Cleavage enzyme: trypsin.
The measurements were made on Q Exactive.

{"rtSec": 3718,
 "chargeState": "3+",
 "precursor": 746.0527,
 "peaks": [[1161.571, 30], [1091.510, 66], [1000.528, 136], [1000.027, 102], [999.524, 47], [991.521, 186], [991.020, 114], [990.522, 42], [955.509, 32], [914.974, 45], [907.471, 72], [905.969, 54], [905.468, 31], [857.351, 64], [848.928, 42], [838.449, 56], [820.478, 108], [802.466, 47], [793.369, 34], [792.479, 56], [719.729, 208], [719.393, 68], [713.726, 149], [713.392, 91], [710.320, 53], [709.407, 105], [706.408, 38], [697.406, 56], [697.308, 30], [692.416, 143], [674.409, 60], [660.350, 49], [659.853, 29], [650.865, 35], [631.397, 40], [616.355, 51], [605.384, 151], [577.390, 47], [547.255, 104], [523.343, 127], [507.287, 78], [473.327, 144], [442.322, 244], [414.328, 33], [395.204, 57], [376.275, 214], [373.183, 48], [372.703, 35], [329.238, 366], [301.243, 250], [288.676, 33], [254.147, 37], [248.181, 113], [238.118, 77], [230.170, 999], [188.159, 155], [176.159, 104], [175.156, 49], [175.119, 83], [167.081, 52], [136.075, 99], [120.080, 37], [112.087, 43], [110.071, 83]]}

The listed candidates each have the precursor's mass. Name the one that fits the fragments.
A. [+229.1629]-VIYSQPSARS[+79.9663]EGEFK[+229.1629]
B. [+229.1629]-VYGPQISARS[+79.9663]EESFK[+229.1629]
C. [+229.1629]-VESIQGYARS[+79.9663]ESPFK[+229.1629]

Option A, [+229.1629]-VIYSQPSARS[+79.9663]EGEFK[+229.1629]. The b and y ions that match come to 10 for A, 3 for B and 3 for C.

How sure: fairly high
Fragment ions: 112.087: imm R-NH3, 120.080: imm F, 136.075: imm Y, 230.170: intact tag, 301.243: a1, 329.238: b1, 376.275: y1, 414.328: a2, 442.322: b2, 523.343: y2, 577.390: a3, 605.384: b3, 616.355: b9(2+), 650.865: b10-H3PO4(2+), 659.853: y10-H3PO4(2+), 674.409: b4-H2O, 692.416: b4, 709.407: y4, 713.392: precursor-H3PO4(3+), 713.726: precursor-H3PO4(3+) iso1, 792.479: a5, 802.466: b5-H2O, 820.478: b5, 838.449: y5, 848.928: y13-H3PO4(2+), 905.468: y14-H3PO4(2+), 905.969: y14-H3PO4(2+) iso1, 907.471: y6-H3PO4